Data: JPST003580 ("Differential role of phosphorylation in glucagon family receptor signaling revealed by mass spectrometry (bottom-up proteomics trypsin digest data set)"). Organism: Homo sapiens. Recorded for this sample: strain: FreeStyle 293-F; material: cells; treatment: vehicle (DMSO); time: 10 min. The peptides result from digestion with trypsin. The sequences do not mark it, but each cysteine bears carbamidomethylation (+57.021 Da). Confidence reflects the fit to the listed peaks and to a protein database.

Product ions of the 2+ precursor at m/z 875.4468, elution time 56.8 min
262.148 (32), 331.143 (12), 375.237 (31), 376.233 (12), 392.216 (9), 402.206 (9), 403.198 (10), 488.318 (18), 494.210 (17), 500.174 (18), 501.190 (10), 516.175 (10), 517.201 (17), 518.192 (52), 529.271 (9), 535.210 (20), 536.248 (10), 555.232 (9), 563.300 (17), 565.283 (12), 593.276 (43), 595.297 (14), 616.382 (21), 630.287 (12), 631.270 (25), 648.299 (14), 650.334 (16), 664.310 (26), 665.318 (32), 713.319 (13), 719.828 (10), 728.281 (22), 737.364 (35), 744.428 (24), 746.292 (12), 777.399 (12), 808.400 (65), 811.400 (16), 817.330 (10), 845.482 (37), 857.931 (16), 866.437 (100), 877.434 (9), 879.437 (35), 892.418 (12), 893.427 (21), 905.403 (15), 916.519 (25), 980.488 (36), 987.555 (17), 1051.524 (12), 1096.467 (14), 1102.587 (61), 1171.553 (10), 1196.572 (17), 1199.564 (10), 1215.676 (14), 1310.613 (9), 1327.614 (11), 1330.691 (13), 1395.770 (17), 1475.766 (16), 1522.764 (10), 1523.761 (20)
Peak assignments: y2 = 262.148; y3 = 375.237; y4 = 488.318; y5 = 616.382; y6 = 744.428; y7 = 845.482; y8 = 916.519; y9 = 987.555; y10 = 1102.587; y11 = 1215.676; y12 = 1330.691; y15^2 = 811.400; b5 = 535.210; b6 = 648.299; b9 = 905.403; b5-18 = 517.201; b5-17 = 518.192; b6-18 = 630.287; b6-17 = 631.270; b7-17 = 746.292; b8-17 = 817.330; parent-18^2 = 866.437
Sequence: QFGSDLDAATQQLLSR
Certainty: 0.99
PTMs: none | Monoisotopic mass: 1748.8693 Da | Explained intensity: 45% | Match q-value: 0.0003 | Observed mass: 1748.879 Da | Order not fixed by the main ion series: F2-S4, S15-R16